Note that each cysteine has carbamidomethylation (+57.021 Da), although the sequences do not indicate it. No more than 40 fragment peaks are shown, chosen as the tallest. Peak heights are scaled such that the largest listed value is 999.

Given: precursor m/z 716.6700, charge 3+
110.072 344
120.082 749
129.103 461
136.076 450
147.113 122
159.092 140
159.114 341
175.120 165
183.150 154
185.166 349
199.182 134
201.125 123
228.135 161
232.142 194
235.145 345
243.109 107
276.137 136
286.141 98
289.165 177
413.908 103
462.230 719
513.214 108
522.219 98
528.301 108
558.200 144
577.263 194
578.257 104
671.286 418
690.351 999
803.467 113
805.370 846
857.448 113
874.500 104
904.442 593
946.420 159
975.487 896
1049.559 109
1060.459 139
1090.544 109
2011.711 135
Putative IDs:
  SAHM[Oxidation]DIFQNLAVDLDTEGR - 90%
Modified residues: oxidation on M4; Chemical formula: C90H142N26O33S; Error: -3.3 ppm; Protein's organism: Homo sapiens; Measured neutral mass: 2146.988 Da; Residues whose order the peaks leave open: S1-D5, F7-Q8, T16-E17
Peak labels: {"imm(H)": 110.072, "imm(F)": 120.082, "y1+": 175.120, "NL internal": 228.135, "y2+": 232.142, "QN internal": 243.109, "FQ internal": 276.137, "AVD internal": 286.141, "y4+": 462.230, "HM[Oxidation]DI internal": 513.214, "b9-NH3++": 522.219, "b5+": 558.200, "y5+": 577.263, "b6+": 671.286, "y6+": 690.351, "y7+": 805.370, "y8+": 904.442, "b8+": 946.420, "y9+": 975.487, "b9+": 1060.459}

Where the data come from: Sample origin: Homo sapiens. Fragment ions were generated by HCD.